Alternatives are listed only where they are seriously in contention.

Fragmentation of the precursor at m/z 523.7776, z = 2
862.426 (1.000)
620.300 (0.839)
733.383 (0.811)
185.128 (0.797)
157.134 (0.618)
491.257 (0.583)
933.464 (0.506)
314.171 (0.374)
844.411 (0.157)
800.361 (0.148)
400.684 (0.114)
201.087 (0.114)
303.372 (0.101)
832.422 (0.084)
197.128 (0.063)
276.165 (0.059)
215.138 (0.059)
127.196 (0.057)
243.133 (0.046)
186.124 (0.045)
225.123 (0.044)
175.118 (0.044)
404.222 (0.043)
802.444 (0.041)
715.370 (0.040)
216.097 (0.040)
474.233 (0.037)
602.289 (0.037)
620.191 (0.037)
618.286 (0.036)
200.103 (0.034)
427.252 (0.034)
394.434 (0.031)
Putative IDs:
#1 LAELESQTR (99%)
Modifications: none
Calculated monoisotopic mass: 1045.5404 Da
Error: +0.2 ppm
Bonds covered: 8 of 8
Observed mass: 1045.541 Da
Peak assignments: 157.13 = a2 | 175.12 = y1 | 185.13 = b2 | 201.09 = internal-AE | 215.14 = internal-EL-28 | 216.10 = internal-SQ | 225.12 = internal-EL-18 | 243.13 = internal-EL | 276.17 = y2 | 314.17 = b3 | 404.22 = y3 | 427.25 = b4 | 474.23 = y4-17 | 491.26 = y4 | 602.29 = y5-18 | 620.30 = y5 | 715.37 = y6-18 | 733.38 = y6 | 844.41 = y7-18 | 862.43 = y7 | 933.46 = y8

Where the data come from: Protease: trypsin. Fragmentation used: HCD.